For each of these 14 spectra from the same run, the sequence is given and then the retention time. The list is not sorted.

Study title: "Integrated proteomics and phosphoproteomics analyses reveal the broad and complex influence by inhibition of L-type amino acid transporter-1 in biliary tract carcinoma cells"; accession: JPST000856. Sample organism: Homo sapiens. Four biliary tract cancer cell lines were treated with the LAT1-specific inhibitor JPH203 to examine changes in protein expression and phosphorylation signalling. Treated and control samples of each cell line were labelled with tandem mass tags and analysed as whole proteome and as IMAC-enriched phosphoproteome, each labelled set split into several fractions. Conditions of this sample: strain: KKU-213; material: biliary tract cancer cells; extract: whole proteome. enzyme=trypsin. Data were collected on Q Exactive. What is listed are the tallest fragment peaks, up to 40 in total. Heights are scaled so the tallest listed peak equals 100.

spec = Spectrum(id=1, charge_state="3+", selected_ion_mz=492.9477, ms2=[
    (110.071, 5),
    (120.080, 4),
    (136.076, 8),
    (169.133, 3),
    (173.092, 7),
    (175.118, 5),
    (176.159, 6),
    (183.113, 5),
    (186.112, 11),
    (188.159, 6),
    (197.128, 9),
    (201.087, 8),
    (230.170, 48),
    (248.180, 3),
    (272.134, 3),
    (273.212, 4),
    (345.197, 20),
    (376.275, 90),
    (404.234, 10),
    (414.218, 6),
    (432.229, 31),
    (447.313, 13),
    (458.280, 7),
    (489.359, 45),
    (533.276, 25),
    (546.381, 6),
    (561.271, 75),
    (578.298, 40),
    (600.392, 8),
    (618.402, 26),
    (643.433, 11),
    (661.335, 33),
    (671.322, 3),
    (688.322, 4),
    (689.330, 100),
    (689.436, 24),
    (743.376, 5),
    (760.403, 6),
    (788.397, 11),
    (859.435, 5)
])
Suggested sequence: [TMT6plex]-DSEQVAELK[TMT6plex] (prob. 0.99)
Assigned peaks: 173.092 (int(AE-CO)), 201.087 (int(AE)), 230.170 (cleaved tag), 345.197 (b1), 376.275 (y1), 404.234 (a2), 414.218 (b2-H2O), 432.229 (b2), 489.359 (y2), 533.276 (a3), 561.271 (b3), 600.392 (y3-H2O), 618.402 (y3), 661.335 (a4), 671.322 (b4-H2O), 689.330 (b4), 689.436 (y4), 760.403 (a5), 788.397 (b5), 859.435 (b6)
RT (min): 72.3

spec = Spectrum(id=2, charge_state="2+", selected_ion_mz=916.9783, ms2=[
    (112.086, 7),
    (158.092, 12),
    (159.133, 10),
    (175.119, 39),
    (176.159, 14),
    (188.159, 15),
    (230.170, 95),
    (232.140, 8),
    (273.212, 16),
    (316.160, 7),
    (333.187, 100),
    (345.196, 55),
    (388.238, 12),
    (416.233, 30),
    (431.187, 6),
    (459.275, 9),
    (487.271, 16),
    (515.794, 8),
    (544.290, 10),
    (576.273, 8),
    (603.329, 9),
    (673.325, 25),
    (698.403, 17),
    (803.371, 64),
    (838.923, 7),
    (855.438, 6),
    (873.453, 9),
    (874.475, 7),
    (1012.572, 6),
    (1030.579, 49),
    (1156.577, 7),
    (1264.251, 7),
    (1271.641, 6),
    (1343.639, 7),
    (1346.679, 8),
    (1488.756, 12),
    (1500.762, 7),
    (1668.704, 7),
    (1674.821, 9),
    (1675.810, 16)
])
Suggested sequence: [TMT6plex]-DAAGSGDK[TMT6plex]PGADTGR (prob. 0.99)
Assigned peaks: 112.086 (R-NH3 immonium), 158.092 (y1-NH3), 175.119 (y1), 230.170 (cleaved tag), 232.140 (y2), 316.160 (y3-NH3), 333.187 (y3), 345.196 (b1), 388.238 (a2), 416.233 (b2), 431.187 (y4-NH3), 459.275 (a3), 487.271 (b3), 515.794 (y8^2+), 544.290 (b4), 576.273 (y6), 673.325 (y7), 803.371 (b7), 1012.572 (y8-H2O), 1030.579 (y8), 1271.641 (y11-H2O), 1346.679 (y12), 1488.756 (y14), 1500.762 (b12)
RT (min): 43.5

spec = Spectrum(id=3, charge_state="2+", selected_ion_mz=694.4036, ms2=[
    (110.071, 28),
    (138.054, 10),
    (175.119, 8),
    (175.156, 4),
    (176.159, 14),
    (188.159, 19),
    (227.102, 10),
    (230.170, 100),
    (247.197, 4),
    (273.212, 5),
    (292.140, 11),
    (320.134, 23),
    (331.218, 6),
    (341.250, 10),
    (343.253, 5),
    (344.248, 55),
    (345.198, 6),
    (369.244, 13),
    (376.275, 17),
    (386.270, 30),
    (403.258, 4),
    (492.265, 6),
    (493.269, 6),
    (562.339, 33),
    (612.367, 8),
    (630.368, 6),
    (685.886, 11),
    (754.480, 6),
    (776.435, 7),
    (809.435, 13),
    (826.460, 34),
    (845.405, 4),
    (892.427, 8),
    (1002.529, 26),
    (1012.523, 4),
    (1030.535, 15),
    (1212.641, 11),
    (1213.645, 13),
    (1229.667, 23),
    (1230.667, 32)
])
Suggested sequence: [TMT6plex]-RPEVDGEK[TMT6plex] (prob. 0.95)
Assigned peaks: 230.170 (cleaved tag), 376.275 (y1), 386.270 (b1), 562.339 (y3), 612.367 (b3), 685.886 (p-NH3^2+), 776.435 (y5), 809.435 (b5-NH3), 826.460 (b5), 1002.529 (y7), 1012.523 (b7)
RT (min): 45.8

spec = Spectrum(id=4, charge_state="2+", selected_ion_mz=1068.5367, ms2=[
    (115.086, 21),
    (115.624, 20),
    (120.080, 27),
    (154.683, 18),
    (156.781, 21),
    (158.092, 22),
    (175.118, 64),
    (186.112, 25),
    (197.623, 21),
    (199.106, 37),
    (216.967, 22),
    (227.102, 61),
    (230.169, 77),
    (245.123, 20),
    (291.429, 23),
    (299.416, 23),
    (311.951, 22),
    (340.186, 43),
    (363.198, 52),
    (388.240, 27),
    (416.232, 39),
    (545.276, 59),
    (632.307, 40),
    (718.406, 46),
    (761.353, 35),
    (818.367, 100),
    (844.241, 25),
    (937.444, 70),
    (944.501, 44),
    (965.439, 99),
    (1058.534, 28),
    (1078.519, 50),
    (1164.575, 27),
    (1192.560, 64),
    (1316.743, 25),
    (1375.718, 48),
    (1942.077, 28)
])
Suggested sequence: [TMT6plex]-GEESEGFLNPELLETSR (prob. 0.99)
Assigned peaks: 120.080 (F immonium), 158.092 (y1-NH3), 175.118 (y1), 199.106 (int(PE-CO)), 227.102 (int(PE)), 230.169 (cleaved tag), 245.123 (y2-NH3), 340.186 (int(PEL)), 363.198 (y3), 388.240 (a2), 416.232 (b2), 545.276 (b3), 632.307 (b4), 718.406 (y6), 761.353 (b5), 818.367 (b6), 937.444 (a7), 944.501 (y8), 965.439 (b7), 1058.534 (y9), 1078.519 (b8), 1164.575 (a9), 1192.560 (b9), 1375.718 (y12)
RT (min): 113.0

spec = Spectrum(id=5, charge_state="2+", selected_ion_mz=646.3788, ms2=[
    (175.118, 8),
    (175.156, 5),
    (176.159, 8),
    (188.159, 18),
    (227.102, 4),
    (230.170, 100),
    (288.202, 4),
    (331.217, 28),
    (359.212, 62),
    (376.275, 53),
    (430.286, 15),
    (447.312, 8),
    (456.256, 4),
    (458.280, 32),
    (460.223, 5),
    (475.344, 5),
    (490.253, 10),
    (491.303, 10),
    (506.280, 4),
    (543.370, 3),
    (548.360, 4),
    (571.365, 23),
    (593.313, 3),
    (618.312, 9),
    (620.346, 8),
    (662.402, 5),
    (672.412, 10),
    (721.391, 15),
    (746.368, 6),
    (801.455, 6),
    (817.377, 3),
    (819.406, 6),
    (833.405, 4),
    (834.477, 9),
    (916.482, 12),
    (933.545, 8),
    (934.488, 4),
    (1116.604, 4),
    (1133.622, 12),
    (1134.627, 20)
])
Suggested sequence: [TMT6plex]-EVLTEDK[TMT6plex] (prob. 0.99)
Assigned peaks: 230.170 (cleaved tag), 331.217 (a1), 359.212 (b1), 376.275 (y1), 430.286 (a2), 458.280 (b2), 491.303 (y2), 543.370 (a3), 571.365 (b3), 620.346 (y3), 672.412 (b4), 721.391 (y4), 801.455 (b5), 834.477 (y5), 916.482 (b6), 933.545 (y6)
RT (min): 67.8

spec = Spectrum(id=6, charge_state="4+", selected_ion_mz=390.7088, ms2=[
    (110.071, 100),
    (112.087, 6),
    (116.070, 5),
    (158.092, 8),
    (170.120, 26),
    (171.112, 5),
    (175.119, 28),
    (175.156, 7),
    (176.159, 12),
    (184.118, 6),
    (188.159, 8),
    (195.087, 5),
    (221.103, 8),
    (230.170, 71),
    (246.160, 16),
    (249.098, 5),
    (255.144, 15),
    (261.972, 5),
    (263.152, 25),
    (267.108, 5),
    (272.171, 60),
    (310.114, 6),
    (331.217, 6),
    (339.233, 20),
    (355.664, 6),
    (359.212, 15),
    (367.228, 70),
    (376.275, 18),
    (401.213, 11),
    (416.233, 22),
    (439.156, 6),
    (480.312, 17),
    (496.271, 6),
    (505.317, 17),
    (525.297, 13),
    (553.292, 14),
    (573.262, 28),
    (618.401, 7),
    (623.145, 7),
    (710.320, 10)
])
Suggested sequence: [TMT6plex]-HLLGAEHGDEPR (prob. 0.99)
Assigned peaks: 110.071 (H immonium), 112.087 (R-NH3 immonium), 158.092 (y1-NH3), 171.112 (int(LG)), 175.119 (y1), 184.118 (b1^2+), 195.087 (int(HG)), 230.170 (cleaved tag), 249.098 (int(EH-H2O)), 255.144 (y2-NH3), 267.108 (int(EH)), 272.171 (y2), 310.114 (int(HGD)), 339.233 (a1), 355.664 (y6^2+), 367.228 (b1), 401.213 (y3), 439.156 (int(EHGD)), 480.312 (b2), 573.262 (y5), 710.320 (y6)
RT (min): 45.0

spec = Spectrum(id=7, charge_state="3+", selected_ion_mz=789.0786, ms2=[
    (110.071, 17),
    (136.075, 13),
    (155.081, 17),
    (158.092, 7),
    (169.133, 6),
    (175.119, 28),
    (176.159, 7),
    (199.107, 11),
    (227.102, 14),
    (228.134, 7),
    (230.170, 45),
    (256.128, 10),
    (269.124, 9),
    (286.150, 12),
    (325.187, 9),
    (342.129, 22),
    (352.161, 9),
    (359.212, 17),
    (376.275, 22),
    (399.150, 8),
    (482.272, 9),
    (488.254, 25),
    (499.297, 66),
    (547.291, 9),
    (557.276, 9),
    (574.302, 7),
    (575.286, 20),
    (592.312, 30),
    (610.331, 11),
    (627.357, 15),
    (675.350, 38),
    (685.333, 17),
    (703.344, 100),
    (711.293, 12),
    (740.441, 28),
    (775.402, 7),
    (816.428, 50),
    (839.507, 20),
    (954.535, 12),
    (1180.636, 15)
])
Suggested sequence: [TMT6plex]-EESQLPGTGGPEDVLQPVQR (prob. 0.99)
Assigned peaks: 155.081 (int(PG)), 158.092 (y1-NH3), 175.119 (y1), 199.107 (int(PE-CO)), 227.102 (int(PE)), 228.134 (int(VQ)), 230.170 (cleaved tag), 256.128 (int(PGT)), 286.150 (y2-NH3), 325.187 (int(QPV)), 342.129 (int(PED)), 359.212 (b1), 399.150 (int(GPED)), 482.272 (y4-NH3), 488.254 (b2), 499.297 (y4), 547.291 (a3), 557.276 (b3-H2O), 575.286 (b3), 610.331 (y5-NH3), 627.357 (y5), 675.350 (a4), 685.333 (b4-H2O), 703.344 (b4), 740.441 (y6), 775.402 (y15^2+), 816.428 (b5), 839.507 (y7), 954.535 (y8), 1180.636 (y10)
RT (min): 94.2

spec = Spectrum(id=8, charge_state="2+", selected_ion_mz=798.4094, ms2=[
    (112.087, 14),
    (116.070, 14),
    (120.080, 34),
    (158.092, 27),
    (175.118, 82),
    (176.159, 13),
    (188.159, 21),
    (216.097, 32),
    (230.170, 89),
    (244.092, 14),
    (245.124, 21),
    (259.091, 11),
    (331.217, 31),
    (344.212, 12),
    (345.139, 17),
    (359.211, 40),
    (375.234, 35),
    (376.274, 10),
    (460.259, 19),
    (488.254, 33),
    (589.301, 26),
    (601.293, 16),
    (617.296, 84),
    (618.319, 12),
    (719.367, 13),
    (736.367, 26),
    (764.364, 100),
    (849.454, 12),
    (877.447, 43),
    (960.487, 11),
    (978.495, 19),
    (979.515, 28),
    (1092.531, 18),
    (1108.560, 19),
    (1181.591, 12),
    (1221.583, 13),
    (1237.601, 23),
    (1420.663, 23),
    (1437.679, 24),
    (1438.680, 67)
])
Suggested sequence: [TMT6plex]-EEEFLTNELSR (prob. 0.99)
Assigned peaks: 112.087 (R-NH3 immonium), 120.080 (F immonium), 158.092 (y1-NH3), 175.118 (y1), 216.097 (int(TN)), 230.170 (cleaved tag), 244.092 (int(NE)), 245.124 (y2-NH3), 259.091 (int(EE)), 331.217 (a1), 345.139 (int(TNE)), 359.211 (b1), 375.234 (y3), 460.259 (a2), 488.254 (b2), 589.301 (a3), 601.293 (y5-NH3), 617.296 (b3), 618.319 (y5), 719.367 (y6), 736.367 (a4), 764.364 (b4), 849.454 (a5), 877.447 (b5), 960.487 (b6-H2O), 978.495 (b6), 979.515 (y8), 1092.531 (b7), 1108.560 (y9), 1221.583 (b8), 1237.601 (y10)
RT (min): 97.0

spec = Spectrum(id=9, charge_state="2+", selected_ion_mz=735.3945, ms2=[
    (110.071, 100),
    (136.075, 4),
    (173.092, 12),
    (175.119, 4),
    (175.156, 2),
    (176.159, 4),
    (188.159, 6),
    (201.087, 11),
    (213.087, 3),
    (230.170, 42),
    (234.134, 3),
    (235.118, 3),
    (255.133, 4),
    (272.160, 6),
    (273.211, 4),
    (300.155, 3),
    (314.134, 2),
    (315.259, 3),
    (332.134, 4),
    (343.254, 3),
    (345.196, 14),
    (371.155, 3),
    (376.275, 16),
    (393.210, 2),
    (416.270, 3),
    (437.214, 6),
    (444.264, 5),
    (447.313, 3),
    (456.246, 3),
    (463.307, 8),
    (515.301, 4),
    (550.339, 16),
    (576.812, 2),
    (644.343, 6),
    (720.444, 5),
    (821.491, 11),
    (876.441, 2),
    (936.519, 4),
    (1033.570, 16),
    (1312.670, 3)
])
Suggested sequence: [TMT6plex]-DVAEYSEAK[TMT6plex] (prob. 0.99)
Assigned peaks: 136.075 (Y immonium), 230.170 (cleaved tag), 345.196 (b1), 376.275 (y1), 416.270 (a2), 444.264 (b2), 447.313 (y2), 515.301 (b3), 644.343 (b4)
RT (min): 68.3

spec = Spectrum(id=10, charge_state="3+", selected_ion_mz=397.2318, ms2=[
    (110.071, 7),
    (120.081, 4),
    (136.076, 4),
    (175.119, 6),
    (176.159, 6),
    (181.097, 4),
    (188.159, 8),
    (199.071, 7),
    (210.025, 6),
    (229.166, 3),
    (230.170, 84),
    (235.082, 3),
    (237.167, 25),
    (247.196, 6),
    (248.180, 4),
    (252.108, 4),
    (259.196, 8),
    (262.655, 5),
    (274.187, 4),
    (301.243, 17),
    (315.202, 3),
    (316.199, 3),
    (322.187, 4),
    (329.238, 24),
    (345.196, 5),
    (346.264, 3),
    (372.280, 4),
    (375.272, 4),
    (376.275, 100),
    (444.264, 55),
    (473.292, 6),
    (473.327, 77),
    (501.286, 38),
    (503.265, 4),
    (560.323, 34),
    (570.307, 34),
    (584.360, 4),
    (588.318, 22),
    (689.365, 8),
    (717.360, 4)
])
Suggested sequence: [TMT6plex]-VDGSEPK[TMT6plex] (prob. 0.99)
Assigned peaks: 230.170 (cleaved tag), 237.167 (y2^2+), 301.243 (a1), 329.238 (b1), 376.275 (y1), 444.264 (b2), 473.292 (a3), 473.327 (y2), 501.286 (b3), 560.323 (a4), 570.307 (b4-H2O), 584.360 (y3-H2O), 588.318 (b4), 689.365 (a5), 717.360 (b5)
RT (min): 49.0

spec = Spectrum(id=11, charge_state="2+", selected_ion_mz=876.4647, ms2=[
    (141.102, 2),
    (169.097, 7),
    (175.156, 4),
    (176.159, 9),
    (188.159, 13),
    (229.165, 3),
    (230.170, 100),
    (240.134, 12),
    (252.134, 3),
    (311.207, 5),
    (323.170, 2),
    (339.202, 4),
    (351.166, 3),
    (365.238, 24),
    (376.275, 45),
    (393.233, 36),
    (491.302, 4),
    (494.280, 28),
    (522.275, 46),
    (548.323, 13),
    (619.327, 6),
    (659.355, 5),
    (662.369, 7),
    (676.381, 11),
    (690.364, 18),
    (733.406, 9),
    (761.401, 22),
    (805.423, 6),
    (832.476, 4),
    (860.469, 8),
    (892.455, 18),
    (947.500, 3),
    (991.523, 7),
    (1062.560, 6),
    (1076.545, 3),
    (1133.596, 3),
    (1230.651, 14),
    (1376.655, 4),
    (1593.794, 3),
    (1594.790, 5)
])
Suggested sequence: [TMT6plex]-YEPAAVSEQGDK[TMT6plex] (prob. 0.99)
Assigned peaks: 141.102 (int(PA-CO)), 169.097 (int(PA)), 230.170 (cleaved tag), 240.134 (int(PAA)), 339.202 (int(PAAV)), 365.238 (a1), 376.275 (y1), 393.233 (b1), 491.302 (y2), 494.280 (a2), 522.275 (b2), 548.323 (y3), 619.327 (b3), 659.355 (y4-NH3), 662.369 (a4), 676.381 (y4), 690.364 (b4), 733.406 (a5), 761.401 (b5), 805.423 (y5), 832.476 (a6), 860.469 (b6), 892.455 (y6), 947.500 (b7), 991.523 (y7), 1062.560 (y8), 1076.545 (b8), 1133.596 (y9), 1230.651 (y10), 1376.655 (b11)
RT (min): 68.7

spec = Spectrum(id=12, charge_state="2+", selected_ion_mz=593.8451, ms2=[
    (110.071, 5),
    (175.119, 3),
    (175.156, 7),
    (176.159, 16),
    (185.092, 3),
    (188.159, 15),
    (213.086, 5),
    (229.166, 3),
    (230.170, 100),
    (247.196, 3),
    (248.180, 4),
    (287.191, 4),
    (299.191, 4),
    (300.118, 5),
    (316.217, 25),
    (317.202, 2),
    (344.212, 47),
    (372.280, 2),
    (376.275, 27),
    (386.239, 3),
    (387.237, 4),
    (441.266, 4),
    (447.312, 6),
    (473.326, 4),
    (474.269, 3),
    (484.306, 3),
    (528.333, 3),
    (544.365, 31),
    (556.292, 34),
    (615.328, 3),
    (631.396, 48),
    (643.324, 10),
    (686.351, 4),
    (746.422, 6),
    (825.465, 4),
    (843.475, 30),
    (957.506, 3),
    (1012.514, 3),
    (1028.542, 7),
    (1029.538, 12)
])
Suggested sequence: [TMT6plex]-NPDSPAK[TMT6plex] (prob. 0.99)
Assigned peaks: 185.092 (int(SP)), 213.086 (int(PD)), 230.170 (cleaved tag), 300.118 (int(PDS)), 316.217 (a1), 344.212 (b1), 376.275 (y1), 441.266 (b2), 447.312 (y2), 544.365 (y3), 556.292 (b3), 615.328 (a4), 631.396 (y4), 643.324 (b4), 746.422 (y5), 825.465 (y6-H2O), 843.475 (y6)
RT (min): 43.6

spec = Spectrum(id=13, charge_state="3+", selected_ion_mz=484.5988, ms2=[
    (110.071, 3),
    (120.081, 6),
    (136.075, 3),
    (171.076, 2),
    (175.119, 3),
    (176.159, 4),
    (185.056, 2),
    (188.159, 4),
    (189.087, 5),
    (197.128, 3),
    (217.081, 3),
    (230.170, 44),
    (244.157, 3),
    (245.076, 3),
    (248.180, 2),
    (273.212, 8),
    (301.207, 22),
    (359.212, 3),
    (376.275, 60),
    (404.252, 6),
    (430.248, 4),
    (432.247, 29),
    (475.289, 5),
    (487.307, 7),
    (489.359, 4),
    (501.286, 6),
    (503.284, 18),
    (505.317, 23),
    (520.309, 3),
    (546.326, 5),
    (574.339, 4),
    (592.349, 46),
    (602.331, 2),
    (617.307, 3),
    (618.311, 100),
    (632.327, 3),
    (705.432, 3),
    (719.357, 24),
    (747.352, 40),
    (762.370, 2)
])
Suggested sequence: [TMT6plex]-AMADELSEK[TMT6plex] (prob. 0.99)
Assigned peaks: 189.087 (int(SE-CO)), 217.081 (int(SE)), 230.170 (cleaved tag), 244.157 (y2-H2O^2+), 245.076 (int(DE)), 273.212 (a1), 301.207 (b1), 376.275 (y1), 404.252 (a2), 432.247 (b2), 475.289 (a3), 487.307 (y2-H2O), 503.284 (b3), 505.317 (y2), 574.339 (y3-H2O), 592.349 (y3), 618.311 (b4), 705.432 (y4), 719.357 (a5), 747.352 (b5)
RT (min): 79.1

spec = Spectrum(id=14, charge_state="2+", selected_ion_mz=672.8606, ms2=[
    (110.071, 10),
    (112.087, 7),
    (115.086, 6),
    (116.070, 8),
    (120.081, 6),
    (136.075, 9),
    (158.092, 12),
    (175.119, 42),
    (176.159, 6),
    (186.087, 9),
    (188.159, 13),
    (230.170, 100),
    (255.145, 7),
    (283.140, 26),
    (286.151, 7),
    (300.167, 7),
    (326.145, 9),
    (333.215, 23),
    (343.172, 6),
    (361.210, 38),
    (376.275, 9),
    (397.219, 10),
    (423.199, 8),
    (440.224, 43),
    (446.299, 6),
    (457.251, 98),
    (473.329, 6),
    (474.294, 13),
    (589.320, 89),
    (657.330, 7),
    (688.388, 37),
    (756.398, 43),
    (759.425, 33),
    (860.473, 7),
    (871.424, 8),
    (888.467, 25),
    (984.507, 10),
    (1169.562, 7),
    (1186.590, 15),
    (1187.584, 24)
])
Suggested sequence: [TMT6plex]-MIDVAEPGQR (prob. 0.99)
Assigned peaks: 112.087 (R-NH3 immonium), 158.092 (y1-NH3), 175.119 (y1), 186.087 (int(GQ)), 230.170 (cleaved tag), 283.140 (int(PGQ)), 286.151 (y2-NH3), 333.215 (a1), 343.172 (y3-NH3), 361.210 (b1), 440.224 (y4-NH3), 446.299 (a2), 457.251 (y4), 474.294 (b2), 589.320 (b3), 657.330 (y6), 688.388 (b4), 756.398 (y7), 759.425 (b5), 860.473 (a6), 871.424 (y8), 888.467 (b6), 984.507 (y9)
RT (min): 75.4